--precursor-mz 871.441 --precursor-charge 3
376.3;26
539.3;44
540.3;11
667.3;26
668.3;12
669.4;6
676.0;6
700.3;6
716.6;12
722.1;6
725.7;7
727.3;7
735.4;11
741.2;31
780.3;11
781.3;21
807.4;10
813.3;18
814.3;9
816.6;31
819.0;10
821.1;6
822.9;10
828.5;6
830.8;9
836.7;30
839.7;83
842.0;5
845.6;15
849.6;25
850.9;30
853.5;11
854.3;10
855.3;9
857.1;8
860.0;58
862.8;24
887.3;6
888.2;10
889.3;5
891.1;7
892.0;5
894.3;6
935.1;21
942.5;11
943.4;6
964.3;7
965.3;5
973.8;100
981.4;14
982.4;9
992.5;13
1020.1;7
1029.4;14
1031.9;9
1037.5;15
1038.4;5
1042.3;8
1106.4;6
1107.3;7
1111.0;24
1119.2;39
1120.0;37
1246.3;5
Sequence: (+229.16)-AGNDLIESSEGEEASNLQYK(+229.16) 0.99
Modifications: a TMT 6/10/11-plex tag on the N-terminus and a TMT 6/10/11-plex tag on K20 | Elemental formula: C105[13C]8H180N26[15N]2O42 | Calculated mass: 2611.3019 Da | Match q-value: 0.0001 | Protein match: Dystonin (Dst, Q91ZU6) | Organism: Mus musculus | Precursor neutral mass: 2611.301 Da | Order not shown by the fragments: A1-L5, S9-E12
Annotated peaks: b17++ at 973.8 | b15++ at 860.0 | y2+ at 539.3 | b19++ at 1119.2 | b14++ at 816.6 | b15-H2O++ at 850.9 | y1+ at 376.3 | y3+ at 667.3 | b13++ at 781.3 | b6+ at 813.3 | b18++ at 1037.5 | b8+ at 1029.4 | y6+ at 981.4 | y3+ M+1 at 668.3 | b12++ at 716.6 | y4+ at 780.3 | b7+ at 942.5 | y2+ M+1 at 540.3 | b14-H2O++ at 807.4 | b6+ M+1 at 814.3 | y6+ M+1 at 982.4 | y5+ at 894.3 | b5+ at 700.3 | b7+ M+1 at 943.4

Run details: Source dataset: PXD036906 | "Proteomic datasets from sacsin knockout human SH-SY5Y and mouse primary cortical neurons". organism=Mus musculus. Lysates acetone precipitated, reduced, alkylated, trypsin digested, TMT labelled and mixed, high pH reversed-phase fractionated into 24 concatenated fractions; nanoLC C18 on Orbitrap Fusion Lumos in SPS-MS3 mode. The protease here was trypsin. Fragmentation technique: CID. Fragment masses are of low resolution, good to about 0.5 m/z.